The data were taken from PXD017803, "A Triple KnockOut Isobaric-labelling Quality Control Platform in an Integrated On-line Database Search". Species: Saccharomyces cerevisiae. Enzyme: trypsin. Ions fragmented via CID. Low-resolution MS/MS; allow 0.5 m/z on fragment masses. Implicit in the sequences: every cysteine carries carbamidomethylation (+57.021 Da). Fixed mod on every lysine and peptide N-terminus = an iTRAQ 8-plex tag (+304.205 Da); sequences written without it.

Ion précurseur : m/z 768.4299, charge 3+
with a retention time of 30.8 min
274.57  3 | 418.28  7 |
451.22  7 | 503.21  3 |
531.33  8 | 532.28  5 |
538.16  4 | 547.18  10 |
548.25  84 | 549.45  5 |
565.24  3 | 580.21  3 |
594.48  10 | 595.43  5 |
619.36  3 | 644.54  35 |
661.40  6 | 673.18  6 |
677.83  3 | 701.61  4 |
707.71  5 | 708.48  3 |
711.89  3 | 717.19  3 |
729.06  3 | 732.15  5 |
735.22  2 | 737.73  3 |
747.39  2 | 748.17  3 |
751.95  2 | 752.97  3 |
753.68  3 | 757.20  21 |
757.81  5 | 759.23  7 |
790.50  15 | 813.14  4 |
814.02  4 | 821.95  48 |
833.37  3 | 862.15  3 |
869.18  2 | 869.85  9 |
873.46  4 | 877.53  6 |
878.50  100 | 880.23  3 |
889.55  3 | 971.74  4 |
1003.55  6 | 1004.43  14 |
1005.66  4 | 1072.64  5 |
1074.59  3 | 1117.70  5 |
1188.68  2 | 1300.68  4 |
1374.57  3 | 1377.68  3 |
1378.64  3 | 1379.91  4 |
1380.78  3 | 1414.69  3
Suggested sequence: ALENPDQDLNVELPK
ID confidence: 0.99
Mods: only the fixed ones
Formula: C87[13C]14H167N25[15N]2O33
Monoisotopic mass: 2302.2630 Da
Error: +2.1 ppm
Matched intensity: 60%
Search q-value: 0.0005
Organism: Saccharomyces cerevisiae
Order taken from the database: A1-Q7
Matched peaks:
y1 451.22
y2-NH3 531.33
y2 548.25
y2 13C 549.45
b8 2+ 594.48
y3 661.40
b11 2+ 757.20
y4 790.50
b12 2+ 821.95
b13-H2O 2+ or b13-NH3 2+ 869.85
b13 2+ 878.50
y5 889.55
y6 1003.55
b7 1072.64
b9 1300.68
b10 1414.69